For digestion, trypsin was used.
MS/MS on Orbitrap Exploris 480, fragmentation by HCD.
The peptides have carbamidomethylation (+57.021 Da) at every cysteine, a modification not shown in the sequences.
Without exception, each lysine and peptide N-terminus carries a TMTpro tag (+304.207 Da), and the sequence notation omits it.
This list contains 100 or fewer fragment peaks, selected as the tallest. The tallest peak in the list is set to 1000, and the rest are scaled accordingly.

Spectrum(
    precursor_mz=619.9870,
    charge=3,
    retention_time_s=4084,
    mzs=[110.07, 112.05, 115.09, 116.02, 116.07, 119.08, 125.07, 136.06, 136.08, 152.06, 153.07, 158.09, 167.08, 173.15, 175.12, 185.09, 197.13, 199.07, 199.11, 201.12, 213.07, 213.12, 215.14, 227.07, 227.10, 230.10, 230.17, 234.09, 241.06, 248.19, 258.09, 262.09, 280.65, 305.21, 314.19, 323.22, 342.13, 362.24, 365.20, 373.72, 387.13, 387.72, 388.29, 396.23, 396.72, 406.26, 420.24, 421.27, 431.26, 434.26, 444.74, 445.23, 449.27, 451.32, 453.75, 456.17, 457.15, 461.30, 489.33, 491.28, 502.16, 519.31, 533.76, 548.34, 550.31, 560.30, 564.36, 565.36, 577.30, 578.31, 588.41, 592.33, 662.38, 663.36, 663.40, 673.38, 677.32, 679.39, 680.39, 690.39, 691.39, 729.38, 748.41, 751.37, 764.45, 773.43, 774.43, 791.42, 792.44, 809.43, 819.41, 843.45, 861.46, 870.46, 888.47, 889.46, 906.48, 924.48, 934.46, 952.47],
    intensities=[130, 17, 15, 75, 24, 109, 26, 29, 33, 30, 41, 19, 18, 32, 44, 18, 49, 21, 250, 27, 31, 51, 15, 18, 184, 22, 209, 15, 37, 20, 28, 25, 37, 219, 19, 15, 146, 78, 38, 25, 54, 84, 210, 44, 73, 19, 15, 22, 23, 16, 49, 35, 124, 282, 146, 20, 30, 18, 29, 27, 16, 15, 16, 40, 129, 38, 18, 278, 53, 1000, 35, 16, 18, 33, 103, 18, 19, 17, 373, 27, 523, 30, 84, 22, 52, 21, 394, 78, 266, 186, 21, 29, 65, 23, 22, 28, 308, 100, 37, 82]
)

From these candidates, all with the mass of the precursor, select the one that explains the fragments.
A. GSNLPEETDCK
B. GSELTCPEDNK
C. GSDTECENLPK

GSELTCPEDNK (B).

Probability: 99%
Matched peaks: int(LT-H2O) at 197.13, int(PE-CO) at 199.11, int(LT) at 215.14, int(PE) at 227.10, int(CP-CO) at 230.10, int(TC-CO) at 234.09, int(CP) at 258.09, int(TC) at 262.09, tag ion at 305.21, int(PED) at 342.13, b1 at 362.24, int(CPE) at 387.13, a2 at 421.27, b2-H2O at 431.26, y5-H2O 2+ at 444.74, y5-NH3 2+ at 445.23, b2 at 449.27, y1 at 451.32, y5 2+ at 453.75, int(PEDN) at 456.17, int(CPED) at 502.16, y6 2+ at 533.76, y2-NH3 at 548.34, a3 at 550.31, b3-H2O at 560.30, y2 at 565.36, b3 at 578.31, y3-H2O at 662.38, y3-NH3 at 663.36, a4 at 663.40, b4-H2O at 673.38, y3 at 680.39, b4 at 691.39, a5 at 764.45, b5-H2O at 774.43, y4-H2O at 791.42, b5 at 792.44, y4 at 809.43, y5-H2O at 888.47, y5-NH3 at 889.46, y5 at 906.48, a6 at 924.48, b6-H2O at 934.46, b6 at 952.47